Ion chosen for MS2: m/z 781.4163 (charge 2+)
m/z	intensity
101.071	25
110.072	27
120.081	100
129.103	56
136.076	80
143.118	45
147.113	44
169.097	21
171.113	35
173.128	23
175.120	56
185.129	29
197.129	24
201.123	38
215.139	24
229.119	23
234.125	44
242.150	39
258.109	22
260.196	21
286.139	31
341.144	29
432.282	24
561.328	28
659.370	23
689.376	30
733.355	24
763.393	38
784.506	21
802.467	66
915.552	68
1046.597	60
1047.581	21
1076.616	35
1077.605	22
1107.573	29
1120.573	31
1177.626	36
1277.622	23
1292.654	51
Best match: VGIDMMLLQETALK, 0.99
Modified residues: none
Backbone bonds with an ion: 10 of 13
Peak annotations: 147.11 is y_1; 260.20 is y_2; 432.28 is y_4; 561.33 is y_5; 689.38 is y_6; 802.47 is y_7; 915.55 is y_8; 1046.60 is y_9; 1177.63 is y_10; 1292.65 is y_11; 129.10 is a_2; 286.14 is int GID; 101.07 is imm Q

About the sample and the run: The material is from Vibrio cholerae O1 biovar El Tor str. N16961. Cells lysed by French Press, membranes pelleted by ultracentrifugation, SDS-PAGE gel cut into 10 bands, in-gel trypsin digestion, nanoLC-MS/MS on Orbitrap Fusion Lumos, data-dependent acquisition. Sample conditions: strain: N16961; material: membrane fraction; fraction: gel band 10. Cleavage enzyme: trypsin. Data were collected on Orbitrap Fusion Lumos.